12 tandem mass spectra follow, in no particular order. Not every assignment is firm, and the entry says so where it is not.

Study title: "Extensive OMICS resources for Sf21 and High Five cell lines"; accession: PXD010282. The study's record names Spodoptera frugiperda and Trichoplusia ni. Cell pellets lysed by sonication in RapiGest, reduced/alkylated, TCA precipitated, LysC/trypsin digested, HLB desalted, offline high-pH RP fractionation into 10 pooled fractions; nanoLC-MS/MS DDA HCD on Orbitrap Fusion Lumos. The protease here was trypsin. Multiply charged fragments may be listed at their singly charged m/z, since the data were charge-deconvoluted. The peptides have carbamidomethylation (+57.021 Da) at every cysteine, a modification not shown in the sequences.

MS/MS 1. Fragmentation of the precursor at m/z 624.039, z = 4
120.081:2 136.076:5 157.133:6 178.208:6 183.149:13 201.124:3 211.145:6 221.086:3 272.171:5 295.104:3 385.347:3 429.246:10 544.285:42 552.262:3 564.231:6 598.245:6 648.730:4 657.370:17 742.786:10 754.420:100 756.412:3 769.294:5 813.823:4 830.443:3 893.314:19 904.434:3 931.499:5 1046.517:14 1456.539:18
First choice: unassigned

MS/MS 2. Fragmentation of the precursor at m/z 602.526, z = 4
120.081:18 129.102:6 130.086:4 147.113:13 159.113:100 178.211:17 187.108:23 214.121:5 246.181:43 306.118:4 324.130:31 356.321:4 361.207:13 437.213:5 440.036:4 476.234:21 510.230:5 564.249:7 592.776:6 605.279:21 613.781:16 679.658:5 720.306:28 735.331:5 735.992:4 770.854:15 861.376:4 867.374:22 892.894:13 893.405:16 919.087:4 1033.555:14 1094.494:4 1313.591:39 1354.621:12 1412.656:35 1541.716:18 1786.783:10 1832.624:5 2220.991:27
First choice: no peptide assigned

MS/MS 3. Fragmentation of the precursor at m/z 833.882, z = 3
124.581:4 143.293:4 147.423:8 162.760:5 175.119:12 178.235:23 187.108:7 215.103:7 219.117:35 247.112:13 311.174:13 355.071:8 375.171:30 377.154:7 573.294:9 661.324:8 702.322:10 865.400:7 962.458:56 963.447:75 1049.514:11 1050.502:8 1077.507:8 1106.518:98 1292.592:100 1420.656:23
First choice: unknown

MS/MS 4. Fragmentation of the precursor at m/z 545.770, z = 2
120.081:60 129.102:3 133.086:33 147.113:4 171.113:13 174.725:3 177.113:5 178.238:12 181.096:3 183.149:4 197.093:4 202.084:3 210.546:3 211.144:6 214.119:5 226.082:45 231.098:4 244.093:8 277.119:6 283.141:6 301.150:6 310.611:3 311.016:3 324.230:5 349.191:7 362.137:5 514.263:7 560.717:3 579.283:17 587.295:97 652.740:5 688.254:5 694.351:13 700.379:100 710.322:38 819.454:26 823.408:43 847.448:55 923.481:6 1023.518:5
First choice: unassigned

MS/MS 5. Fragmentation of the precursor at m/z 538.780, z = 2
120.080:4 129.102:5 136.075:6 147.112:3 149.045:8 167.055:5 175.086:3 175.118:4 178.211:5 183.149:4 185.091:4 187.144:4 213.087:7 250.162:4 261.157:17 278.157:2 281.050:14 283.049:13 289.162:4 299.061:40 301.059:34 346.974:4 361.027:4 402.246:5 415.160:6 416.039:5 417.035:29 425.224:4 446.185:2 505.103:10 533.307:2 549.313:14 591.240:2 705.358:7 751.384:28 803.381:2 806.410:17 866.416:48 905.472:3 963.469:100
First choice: unknown

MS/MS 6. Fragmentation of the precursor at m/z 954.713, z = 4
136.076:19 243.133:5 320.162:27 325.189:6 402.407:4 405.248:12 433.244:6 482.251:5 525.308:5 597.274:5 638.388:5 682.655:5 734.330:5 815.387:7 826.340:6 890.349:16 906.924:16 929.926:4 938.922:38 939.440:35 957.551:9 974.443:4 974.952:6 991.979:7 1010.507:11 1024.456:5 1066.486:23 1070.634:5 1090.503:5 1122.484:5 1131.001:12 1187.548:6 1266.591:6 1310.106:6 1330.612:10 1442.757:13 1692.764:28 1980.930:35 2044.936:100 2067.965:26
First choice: VGYLPVQTVLEGDALESPAPSPQHGAGAALGGDDM(ox)HSR [0.90]
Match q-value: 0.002; Protein's organism: Trichoplusia ni
Assignments:
136.076:19(Imm-Y) 243.133:5(int. LE) 320.162:27(b3) 325.189:6(int. PVQ) 402.407:4(?) 405.248:12(a4) 433.244:6(b4) 482.251:5(y4-64) 525.308:5(int. PVQTV) 597.274:5(y5-64) 638.388:5(int. PVQTVL) 682.655:5(?) 734.330:5(y15(2+)) 815.387:7(?) 826.340:6(?) 890.349:16(y8) 906.924:16(y19-64(2+)) 929.926:4(y19-18(2+)) 938.922:38(y19(2+)) 939.440:35(?) 957.551:9(b9) 974.443:4(y20(2+)) 974.952:6(y20(2+) iso1) 991.979:7(?) 1010.507:11(?) 1024.456:5(?) 1066.486:23(y22(2+)) 1070.634:5(b10) 1090.503:5(?) 1122.484:5(y23-17(2+)) 1131.001:12(y23(2+)) 1187.548:6(y24(2+)) 1266.591:6(y14-64) 1310.106:6(?) 1330.612:10(?) 1442.757:13(b14) 1692.764:28(y17) 1980.930:35(y21-64) 2044.936:100(y21) 2067.965:26(y22-64)

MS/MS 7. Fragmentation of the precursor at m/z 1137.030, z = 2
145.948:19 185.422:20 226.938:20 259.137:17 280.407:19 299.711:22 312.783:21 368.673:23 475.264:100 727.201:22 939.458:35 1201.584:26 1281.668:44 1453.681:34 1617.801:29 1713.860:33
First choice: WYM(ox)PLLTHM(ox)IDLAEHNAW [0.30]
Assignments:
145.948:19(?) 185.422:20(?) 226.938:20(?) 259.137:17(?) 280.407:19(?) 299.711:22(?) 312.783:21(?) 368.673:23(?) 475.264:100(?) 727.201:22(?) 939.458:35(?) 1201.584:26(?) 1281.668:44(?) 1453.681:34(y12) 1617.801:29(b13) 1713.860:33(?)

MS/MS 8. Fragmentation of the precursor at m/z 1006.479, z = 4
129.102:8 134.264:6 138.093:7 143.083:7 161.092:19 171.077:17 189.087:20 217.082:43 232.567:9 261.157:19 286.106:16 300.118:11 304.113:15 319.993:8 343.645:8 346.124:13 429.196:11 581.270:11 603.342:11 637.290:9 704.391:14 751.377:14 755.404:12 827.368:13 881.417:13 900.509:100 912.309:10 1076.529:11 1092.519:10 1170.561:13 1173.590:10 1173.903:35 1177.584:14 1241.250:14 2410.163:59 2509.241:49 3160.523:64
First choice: STDTTDELAVNTEHVASEGVELDDLQDHTPVTTQLNK [0.90]
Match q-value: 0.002; Protein's organism: Trichoplusia ni
Assignments:
129.102:8(y1-18) 134.264:6(?) 138.093:7(?) 143.083:7(?) 161.092:19(a2) 171.077:17(b2-18) 189.087:20(b2) 217.082:43(int. TD) 232.567:9(?) 261.157:19(y2) 286.106:16(b3-18) 300.118:11(?) 304.113:15(b3) 319.993:8(?) 343.645:8(?) 346.124:13(int. TDE) 429.196:11(int. DELA) 581.270:11(?) 603.342:11(y5) 637.290:9(?) 704.391:14(y6) 751.377:14(y20(3+)) 755.404:12(?) 827.368:13(?) 881.417:13(?) 900.509:100(y8) 912.309:10(?) 1076.529:11(?) 1092.519:10(?) 1170.561:13(?) 1173.590:10(?) 1173.903:35(?) 1177.584:14(?) 1241.250:14(?) 2410.163:59(y22) 2509.241:49(y23) 3160.523:64(y29)

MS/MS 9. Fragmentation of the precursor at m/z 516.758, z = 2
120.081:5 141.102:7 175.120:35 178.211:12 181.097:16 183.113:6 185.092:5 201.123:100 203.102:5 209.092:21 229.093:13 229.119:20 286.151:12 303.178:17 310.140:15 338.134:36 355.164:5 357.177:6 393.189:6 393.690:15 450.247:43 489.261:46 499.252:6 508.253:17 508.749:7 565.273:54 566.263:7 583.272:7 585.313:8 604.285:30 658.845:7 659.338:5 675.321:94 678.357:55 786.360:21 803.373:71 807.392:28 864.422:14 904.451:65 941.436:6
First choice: no confident match

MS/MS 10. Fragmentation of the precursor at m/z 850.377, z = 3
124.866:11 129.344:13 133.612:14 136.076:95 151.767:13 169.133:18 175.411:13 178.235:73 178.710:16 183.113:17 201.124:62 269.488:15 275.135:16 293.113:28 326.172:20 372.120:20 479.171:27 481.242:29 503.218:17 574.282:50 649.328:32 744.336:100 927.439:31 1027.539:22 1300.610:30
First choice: not identified

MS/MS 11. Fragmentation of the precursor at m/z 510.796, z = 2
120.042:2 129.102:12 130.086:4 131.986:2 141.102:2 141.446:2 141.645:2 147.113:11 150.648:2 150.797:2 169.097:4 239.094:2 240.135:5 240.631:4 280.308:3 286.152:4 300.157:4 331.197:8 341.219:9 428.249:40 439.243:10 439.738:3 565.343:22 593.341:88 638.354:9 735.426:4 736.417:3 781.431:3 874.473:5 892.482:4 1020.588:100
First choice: REPPLPPSK [0.85]
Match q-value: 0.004
Assignments:
120.042:2(?) 129.102:12(y1-18) 130.086:4(y1-17) 131.986:2(?) 141.102:2(?) 141.446:2(?) 141.645:2(?) 147.113:11(y1) 150.648:2(?) 150.797:2(?) 169.097:4(?) 239.094:2(?) 240.135:5(?) 240.631:4(b4(2+)) 280.308:3(?) 286.152:4(b2) 300.157:4(?) 331.197:8(y3) 341.219:9(?) 428.249:40(y4) 439.243:10(?) 439.738:3(?) 565.343:22(a5) 593.341:88(b5) 638.354:9(?) 735.426:4(y7) 736.417:3(?) 781.431:3(?) 874.473:5(b8) 892.482:4(?) 1020.588:100(?)

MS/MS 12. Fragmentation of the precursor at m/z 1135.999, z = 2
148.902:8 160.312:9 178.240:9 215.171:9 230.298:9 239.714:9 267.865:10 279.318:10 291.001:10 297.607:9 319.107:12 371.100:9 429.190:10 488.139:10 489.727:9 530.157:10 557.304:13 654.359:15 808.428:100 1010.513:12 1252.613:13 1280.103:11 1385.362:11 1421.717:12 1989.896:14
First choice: unidentified